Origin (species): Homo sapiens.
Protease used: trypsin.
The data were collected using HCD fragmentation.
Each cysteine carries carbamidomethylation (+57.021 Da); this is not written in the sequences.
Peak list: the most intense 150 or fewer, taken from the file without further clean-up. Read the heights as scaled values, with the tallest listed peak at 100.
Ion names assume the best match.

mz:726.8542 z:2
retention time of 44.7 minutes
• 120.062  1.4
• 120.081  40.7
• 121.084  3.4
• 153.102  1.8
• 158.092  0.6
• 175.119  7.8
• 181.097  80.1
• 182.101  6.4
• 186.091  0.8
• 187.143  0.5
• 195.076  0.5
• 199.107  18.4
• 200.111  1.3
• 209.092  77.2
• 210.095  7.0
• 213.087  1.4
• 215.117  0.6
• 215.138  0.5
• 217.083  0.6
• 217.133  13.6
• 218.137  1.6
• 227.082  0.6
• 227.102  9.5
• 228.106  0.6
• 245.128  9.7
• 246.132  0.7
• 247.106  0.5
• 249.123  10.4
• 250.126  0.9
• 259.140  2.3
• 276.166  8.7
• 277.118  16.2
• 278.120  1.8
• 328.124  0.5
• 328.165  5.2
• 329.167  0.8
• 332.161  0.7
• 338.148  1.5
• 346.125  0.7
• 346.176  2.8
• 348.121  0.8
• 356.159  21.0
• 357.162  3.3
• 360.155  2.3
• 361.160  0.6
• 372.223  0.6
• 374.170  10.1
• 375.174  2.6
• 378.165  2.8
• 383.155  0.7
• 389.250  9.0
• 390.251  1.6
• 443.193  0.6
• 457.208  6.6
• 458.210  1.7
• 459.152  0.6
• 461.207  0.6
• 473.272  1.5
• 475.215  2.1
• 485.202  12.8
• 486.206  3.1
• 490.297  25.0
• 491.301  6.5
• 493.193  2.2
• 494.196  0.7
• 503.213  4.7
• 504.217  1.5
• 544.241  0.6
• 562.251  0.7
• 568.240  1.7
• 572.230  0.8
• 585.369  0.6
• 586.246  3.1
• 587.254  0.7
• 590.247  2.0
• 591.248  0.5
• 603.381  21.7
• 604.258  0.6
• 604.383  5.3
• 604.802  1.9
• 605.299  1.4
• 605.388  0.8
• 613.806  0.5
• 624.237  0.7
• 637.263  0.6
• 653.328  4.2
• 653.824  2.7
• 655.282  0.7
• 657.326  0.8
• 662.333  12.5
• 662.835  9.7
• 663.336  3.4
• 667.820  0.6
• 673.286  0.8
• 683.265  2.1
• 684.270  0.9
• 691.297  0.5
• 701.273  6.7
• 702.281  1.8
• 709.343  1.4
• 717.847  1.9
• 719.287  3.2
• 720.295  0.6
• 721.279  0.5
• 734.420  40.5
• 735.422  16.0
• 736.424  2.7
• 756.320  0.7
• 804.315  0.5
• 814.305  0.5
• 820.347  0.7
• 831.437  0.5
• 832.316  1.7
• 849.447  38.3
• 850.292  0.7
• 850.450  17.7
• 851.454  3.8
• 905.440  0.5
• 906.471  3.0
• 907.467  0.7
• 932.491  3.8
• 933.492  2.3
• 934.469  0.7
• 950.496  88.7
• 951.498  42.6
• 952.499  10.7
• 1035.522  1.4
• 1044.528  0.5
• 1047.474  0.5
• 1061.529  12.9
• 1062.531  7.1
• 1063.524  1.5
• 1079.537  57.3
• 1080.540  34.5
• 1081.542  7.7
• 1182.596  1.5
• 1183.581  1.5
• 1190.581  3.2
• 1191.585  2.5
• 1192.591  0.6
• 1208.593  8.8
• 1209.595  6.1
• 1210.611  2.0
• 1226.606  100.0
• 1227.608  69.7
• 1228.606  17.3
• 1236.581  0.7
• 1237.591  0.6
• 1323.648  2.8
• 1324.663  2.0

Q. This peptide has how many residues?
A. Peptide length = 12 residues.

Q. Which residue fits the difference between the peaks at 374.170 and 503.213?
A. Delta = 129.043; match: glutamate (E) (residue mass 129.043).

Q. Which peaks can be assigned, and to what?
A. Imm-F = 120.081, Imm-F isotope = 121.084, y1-NH3 = 158.092, y1 = 175.119, int LT-CO = 187.143, a2 = 199.107, a2 isotope = 200.111, b2-H2O = 209.092, b2-H2O isotope = 210.095, int LT = 215.138, int TD = 217.083, int PF-CO = 217.133, int PF-CO isotope = 218.137, b2 = 227.102, b2 isotope = 228.106, int PF = 245.128, int PF isotope = 246.132, int FE-CO = 249.123, int FE-CO isotope = 250.126, y2-NH3 = 259.140, y2 = 276.166, int FE = 277.118, int FE isotope = 278.120, int ETD = 346.125, a3 = 346.176, int TDM = 348.121, b3-H2O = 356.159, b3-H2O isotope = 357.162, int FET-H2O = 360.155, int FET-H2O isotope = 361.160, y3-NH3 = 372.223, b3 = 374.170, b3 isotope = 375.174, int FET = 378.165, y3 = 389.250, y3 isotope = 390.251, int TDML = 461.207, y4-NH3 = 473.272, a4 = 475.215, b4-H2O = 485.202, b4-H2O isotope = 486.206, y4 = 490.297, y4 isotope = 491.301, int FETD = 493.193, int FETD isotope = 494.196, b4 = 503.213, b4 isotope = 504.217, y5-H2O = 585.369, b5-H2O = 586.246, b5-H2O isotope = 587.254, int PFETD = 590.247, int PFETD isotope = 591.248, y5 = 603.381, b5 = 604.258, y5 isotope = 604.383, y10-H2O 2+ = 604.802, y10-H2O 2+ isotope = 605.299, y5 2nd isotope = 605.388, y10 2+ = 613.806, y11-H2O 2+ = 653.328, y11-H2O 2+ isotope = 653.824, y11 2+ = 662.333, y11 2+ isotope = 662.835, y11 2+ 2nd isotope = 663.336, a6 = 691.297, b6-H2O = 701.273, b6-H2O isotope = 702.281, parent-H2O 2+ = 717.847, b6 = 719.287, b6 isotope = 720.295, y6 = 734.420, y6 isotope = 735.422, y6 2nd isotope = 736.424, y7-H2O = 831.437, b7-H2O = 832.316, y7 = 849.447, y7 isotope = 850.450, y7 2nd isotope = 851.454, y8-H2O = 932.491, y8-H2O isotope = 933.492, y8 = 950.496, y8 isotope = 951.498, y8 2nd isotope = 952.499, y9-H2O = 1061.529, y9-H2O isotope = 1062.531, y9 = 1079.537, y9 isotope = 1080.540, y9 2nd isotope = 1081.542, y10-H2O = 1208.593, y10-H2O isotope = 1209.595, y10 = 1226.606, y10 isotope = 1227.608, y10 2nd isotope = 1228.606, y11 = 1323.648, y11 isotope = 1324.663

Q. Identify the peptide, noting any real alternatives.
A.
1) [+42.0106]-SPFETDMLTLTR - 99%

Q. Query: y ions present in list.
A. y1, y2, y3, y4, y5, y6, y7, y8, y9, y10 and y11.

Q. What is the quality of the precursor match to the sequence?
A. That is an error of -1.9 ppm, since the calculated m/z is 726.8556.